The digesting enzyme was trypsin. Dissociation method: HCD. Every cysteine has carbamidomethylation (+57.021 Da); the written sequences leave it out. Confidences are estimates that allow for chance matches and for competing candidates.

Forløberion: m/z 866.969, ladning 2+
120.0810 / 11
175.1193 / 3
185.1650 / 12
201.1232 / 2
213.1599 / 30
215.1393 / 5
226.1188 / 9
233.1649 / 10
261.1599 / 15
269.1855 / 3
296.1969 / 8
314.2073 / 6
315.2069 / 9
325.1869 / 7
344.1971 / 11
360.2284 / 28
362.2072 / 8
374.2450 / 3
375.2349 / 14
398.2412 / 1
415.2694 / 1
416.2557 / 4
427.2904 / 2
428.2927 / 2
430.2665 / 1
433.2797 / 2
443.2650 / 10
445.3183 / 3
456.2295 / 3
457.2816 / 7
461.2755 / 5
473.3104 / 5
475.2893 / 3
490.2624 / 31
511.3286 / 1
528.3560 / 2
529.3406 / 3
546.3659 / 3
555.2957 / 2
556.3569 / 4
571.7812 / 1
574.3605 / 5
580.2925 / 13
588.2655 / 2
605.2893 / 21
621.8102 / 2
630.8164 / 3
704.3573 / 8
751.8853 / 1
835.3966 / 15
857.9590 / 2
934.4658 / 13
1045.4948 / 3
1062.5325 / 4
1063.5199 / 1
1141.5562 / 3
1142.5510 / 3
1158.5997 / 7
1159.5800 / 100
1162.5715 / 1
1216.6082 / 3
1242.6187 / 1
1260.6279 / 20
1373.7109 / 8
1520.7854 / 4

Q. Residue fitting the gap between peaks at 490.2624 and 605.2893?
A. The gap amounts to 115.0269; the matching residue is asparagine (N) with deamidation at residue mass 115.0269.

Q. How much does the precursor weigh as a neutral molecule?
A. 1731.923 Da, found by subtracting 1.00728 from the m/z and multiplying the difference by 2.

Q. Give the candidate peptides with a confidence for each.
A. VLFLTPQVMVN[+0.9840]DLSR (confidence 0.99)

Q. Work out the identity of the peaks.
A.
175.1193: y1+
375.2349: y3+
490.2624: y4+
605.2893: y5+
704.3573: y6+
835.3966: y7+
934.4658: y8+
1062.5325: y9+
1159.5800: y10+
580.2925: y10++
1260.6279: y11+
630.8164: y11++
1373.7109: y12+
1520.7854: y13+
213.1599: b2+
360.2284: b3+
473.3104: b4+
574.3605: b5+
588.2655: y5-NH3+
1045.4948: y9-NH3+
1142.5510: y10-NH3+
571.7812: y10-NH3++
1242.6187: y11-H2O+
621.8102: y11-H2O++
751.8853: y13-H2O++
185.1650: a2+
445.3183: a4+
546.3659: a5+
857.9590: prec-H2O++
201.1232: internal LS
215.1393: internal LT
226.1188: internal PQ
233.1649: internal LF-CO
261.1599: internal LF
325.1869: internal PQV
344.1971: internal FLT-H2O
362.2072: internal FLT
374.2450: internal LFL
456.2295: internal PQVM
475.2893: internal LFLT
555.2957: internal PQVMV
120.0810: imm F

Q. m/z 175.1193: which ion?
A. The peak at m/z 175.1193 belongs to y1+, i.e. the last residue (R), charge 1+.

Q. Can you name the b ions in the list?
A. b2, b3, b4 and b5.

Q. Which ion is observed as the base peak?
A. That's y10+ at m/z 1159.5800, in other words the last 10 residues (PQVMVNDLSR), charge 1+.